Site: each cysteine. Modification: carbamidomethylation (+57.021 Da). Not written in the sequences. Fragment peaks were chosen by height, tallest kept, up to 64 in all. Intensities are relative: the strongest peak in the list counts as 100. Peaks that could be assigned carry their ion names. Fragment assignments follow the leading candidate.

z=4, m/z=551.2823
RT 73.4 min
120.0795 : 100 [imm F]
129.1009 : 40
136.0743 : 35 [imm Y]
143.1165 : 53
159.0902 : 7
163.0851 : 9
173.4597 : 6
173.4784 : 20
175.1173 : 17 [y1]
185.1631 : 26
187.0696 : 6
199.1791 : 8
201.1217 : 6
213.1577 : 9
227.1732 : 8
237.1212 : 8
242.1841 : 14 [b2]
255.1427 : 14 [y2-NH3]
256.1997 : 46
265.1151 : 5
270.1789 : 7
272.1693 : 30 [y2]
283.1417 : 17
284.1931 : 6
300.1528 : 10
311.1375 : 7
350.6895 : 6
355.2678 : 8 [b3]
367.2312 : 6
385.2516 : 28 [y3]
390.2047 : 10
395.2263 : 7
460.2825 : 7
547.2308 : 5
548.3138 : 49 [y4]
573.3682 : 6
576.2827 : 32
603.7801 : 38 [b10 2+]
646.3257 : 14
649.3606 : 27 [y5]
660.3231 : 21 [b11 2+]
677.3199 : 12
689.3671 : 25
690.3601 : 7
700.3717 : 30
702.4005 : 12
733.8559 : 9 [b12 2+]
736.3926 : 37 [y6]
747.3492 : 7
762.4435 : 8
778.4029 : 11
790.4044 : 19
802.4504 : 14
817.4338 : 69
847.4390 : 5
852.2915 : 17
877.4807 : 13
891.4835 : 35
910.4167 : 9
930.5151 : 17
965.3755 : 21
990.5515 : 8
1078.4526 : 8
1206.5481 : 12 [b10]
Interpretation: LKLPEHDEEDLFSTYIPR
Confidence: firm, 99%
Intensity explained: 37%
Bonds covered: 10 of 17
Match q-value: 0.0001
Observed mass: 2201.100 Da
Order taken from the database: L1-K2, P4-D10

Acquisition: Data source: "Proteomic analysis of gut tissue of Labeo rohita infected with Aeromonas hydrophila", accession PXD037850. Material from Labeo rohita was analysed. Recorded for this sample: material: intestine tissue; treatment: vehicle (PBS injection); time: 48 hours post infection. The enzyme used for digestion was trypsin. Recorded with HCD fragmentation (instrument: Orbitrap Fusion).